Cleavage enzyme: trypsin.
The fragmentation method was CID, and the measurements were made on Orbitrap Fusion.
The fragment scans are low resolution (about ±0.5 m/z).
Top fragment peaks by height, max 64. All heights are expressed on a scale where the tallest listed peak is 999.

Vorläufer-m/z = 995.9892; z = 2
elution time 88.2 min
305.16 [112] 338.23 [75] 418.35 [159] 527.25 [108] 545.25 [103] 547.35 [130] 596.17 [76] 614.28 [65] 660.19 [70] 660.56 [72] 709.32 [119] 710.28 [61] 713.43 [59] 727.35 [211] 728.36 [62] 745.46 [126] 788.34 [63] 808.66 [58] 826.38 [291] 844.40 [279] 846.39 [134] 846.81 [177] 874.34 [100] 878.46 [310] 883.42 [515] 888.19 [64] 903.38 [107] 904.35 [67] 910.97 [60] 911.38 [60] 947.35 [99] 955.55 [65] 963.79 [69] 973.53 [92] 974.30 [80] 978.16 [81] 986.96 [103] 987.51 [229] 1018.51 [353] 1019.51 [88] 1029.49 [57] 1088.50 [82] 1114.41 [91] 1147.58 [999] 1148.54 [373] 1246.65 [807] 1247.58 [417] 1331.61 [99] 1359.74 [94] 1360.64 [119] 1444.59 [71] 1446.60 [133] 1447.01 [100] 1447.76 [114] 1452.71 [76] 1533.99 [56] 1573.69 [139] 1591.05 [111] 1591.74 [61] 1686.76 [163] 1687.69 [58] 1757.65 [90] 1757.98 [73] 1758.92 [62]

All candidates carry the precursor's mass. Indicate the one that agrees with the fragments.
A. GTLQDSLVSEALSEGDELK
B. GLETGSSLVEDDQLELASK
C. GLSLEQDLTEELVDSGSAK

GLETGSSLVEDDQLELASK, listed as B. The number of matched b and y ions is 1 for A, 25 for B and 3 for C.

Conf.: firm, 99%
Fragment matches: 305.16 [y3], 418.35 [y4], 547.35 [y5], 660.56 [y6], 788.34 [y7], 903.38 [y8], 1018.51 [y9], 1147.58 [y10], 1246.65 [y11], 1359.74 [y12], 1446.60 [y13], 1533.99 [y14], 846.81 [y16^2+], 910.97 [y17^2+], 545.25 [b6], 745.46 [b8], 844.40 [b9], 973.53 [b10], 1088.50 [b11], 1331.61 [b13], 1444.59 [b14], 1573.69 [b15], 1686.76 [b16], 1757.65 [b17], 527.25 [b6-H2O], 614.28 [b7-H2O], 727.35 [b8-H2O], 826.38 [b9-H2O], 955.55 [b10-H2O], 986.96 [p-H2O^2+], 728.36 [b8-H2O M+1], 904.35 [y8 M+1], 1019.51 [y9 M+1], 1148.54 [y10 M+1], 1247.58 [y11 M+1], 1687.69 [b16 M+1]